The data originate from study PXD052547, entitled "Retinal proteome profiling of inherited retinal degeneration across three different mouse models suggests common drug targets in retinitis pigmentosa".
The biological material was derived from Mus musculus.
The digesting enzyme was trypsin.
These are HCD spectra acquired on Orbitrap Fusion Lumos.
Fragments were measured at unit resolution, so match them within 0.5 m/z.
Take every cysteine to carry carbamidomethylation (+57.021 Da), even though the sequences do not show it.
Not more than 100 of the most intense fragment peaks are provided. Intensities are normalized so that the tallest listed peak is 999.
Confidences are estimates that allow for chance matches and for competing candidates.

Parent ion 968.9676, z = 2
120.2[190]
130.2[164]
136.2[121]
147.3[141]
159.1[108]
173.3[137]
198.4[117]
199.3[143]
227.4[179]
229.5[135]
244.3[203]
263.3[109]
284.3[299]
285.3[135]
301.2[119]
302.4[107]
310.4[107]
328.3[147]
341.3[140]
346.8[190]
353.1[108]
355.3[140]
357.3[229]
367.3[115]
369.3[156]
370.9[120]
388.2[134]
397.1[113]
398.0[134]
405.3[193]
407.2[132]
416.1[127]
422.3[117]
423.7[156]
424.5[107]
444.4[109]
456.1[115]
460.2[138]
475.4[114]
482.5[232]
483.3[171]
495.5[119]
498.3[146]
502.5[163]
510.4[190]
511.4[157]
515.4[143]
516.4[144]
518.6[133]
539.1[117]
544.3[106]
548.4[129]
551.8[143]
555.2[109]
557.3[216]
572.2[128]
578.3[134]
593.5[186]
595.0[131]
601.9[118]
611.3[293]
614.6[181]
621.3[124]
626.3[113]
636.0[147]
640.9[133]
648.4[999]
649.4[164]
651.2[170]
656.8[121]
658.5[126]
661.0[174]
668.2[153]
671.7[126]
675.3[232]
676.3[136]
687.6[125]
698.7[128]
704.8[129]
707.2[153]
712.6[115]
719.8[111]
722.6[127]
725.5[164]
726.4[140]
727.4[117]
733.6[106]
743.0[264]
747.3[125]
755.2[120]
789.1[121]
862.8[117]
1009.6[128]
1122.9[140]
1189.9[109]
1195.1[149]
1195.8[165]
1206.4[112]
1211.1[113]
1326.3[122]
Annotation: nothing assigned
Top hit: unassigned